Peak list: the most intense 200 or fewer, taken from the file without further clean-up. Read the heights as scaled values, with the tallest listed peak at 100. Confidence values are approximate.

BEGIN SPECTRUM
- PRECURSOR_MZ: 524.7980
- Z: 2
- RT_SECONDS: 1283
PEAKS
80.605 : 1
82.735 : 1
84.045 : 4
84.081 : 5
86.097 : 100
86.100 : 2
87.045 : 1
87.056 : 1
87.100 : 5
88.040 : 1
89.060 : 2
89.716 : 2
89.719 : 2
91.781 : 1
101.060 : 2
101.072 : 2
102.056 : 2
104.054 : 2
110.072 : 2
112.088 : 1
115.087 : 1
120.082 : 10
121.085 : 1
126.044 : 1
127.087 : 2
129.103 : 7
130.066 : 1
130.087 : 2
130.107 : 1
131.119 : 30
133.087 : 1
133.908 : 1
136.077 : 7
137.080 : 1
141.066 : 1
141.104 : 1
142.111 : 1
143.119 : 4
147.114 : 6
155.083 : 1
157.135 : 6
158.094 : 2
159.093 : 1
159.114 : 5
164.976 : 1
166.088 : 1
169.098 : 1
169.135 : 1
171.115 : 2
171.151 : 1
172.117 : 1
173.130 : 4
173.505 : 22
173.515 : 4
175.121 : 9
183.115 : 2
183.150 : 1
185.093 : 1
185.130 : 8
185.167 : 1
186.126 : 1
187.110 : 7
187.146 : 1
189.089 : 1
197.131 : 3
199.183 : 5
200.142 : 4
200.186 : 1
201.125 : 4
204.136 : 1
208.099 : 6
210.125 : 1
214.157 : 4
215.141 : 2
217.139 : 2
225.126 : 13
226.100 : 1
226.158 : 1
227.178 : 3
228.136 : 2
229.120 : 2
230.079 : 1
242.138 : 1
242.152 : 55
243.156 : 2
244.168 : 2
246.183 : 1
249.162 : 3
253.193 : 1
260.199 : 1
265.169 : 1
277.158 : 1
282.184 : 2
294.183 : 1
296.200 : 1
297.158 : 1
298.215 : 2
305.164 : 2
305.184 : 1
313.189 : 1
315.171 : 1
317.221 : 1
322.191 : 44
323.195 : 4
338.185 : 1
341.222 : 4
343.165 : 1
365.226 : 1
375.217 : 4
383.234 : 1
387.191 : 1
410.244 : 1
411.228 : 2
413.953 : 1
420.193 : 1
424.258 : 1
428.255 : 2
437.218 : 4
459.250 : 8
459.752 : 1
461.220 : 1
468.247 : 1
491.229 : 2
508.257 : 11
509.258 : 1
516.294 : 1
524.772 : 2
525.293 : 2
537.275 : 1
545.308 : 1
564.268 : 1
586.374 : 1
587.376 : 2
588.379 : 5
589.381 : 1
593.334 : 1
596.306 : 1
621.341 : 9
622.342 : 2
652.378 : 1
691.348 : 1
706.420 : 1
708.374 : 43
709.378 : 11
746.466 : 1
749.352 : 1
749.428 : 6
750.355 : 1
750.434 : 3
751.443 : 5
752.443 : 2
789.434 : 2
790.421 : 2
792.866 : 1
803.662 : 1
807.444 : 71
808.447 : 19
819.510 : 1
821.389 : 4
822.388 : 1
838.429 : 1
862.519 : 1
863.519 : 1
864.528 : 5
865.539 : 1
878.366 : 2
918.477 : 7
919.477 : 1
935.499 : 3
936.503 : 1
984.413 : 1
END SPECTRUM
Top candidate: LQVSLADFR, confident, 99%
PTMs: none; Chemical formula: C47H77N13O14; Calculated mass: 1047.5713 Da; Mass error: +9.7 ppm; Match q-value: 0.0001; Protein's organism: Saccharomyces cerevisiae; Neutral mass: 1047.581 Da
Peak labels:
m/z 175.121: y1
m/z 322.191: y2
m/z 437.218: y3
m/z 508.257: y4
m/z 621.341: y5
m/z 708.374: y6
m/z 807.444: y7
m/z 935.499: y8
m/z 242.152: b2
m/z 341.222: b3
m/z 428.255: b4
m/z 158.094: y1-NH3
m/z 305.164: y2-NH3
m/z 420.193: y3-NH3
m/z 491.229: y4-NH3
m/z 691.348: y6-NH3
m/z 789.434: y7-H2O
m/z 790.421: y7-NH3
m/z 918.477: y8-NH3
m/z 459.250: y8-H2O(2+)
m/z 225.126: b2-NH3
m/z 410.244: b4-H2O
m/z 411.228: b4-NH3
m/z 214.157: a2
m/z 157.135: internal LA-CO
m/z 159.114: internal VS-CO
m/z 169.098: internal VS-H2O
m/z 173.130: internal SL-CO
m/z 183.115: internal SL-H2O
m/z 185.130: internal LA
m/z 187.110: internal VS
m/z 200.142: internal QV-CO
m/z 201.125: internal SL
m/z 228.136: internal QV
m/z 297.158: internal QVS-H2O
m/z 315.171: internal QVS
m/z 387.191: internal SLAD
m/z 84.045: immonium Q-NH3
m/z 86.097: immonium L/I
m/z 88.040: immonium D
m/z 101.072: immonium Q
m/z 112.088: immonium R-NH3
m/z 120.082: immonium F
m/z 121.085: immonium F+i
m/z 243.156: b2+i
m/z 323.195: y2+i
m/z 459.752: y8-H2O(2+)+i
m/z 509.258: y4+i
m/z 622.342: y5+i
m/z 709.378: y6+i
m/z 808.447: y7+i
m/z 919.477: y8-NH3+i
m/z 936.503: y8+i

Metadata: Organism: Saccharomyces cerevisiae. Conditions of this sample: method: nano C18 LC, Orbitrap Fusion DDA, label-free. Protease for the digest: trypsin. Fragmentation was carried out by HCD.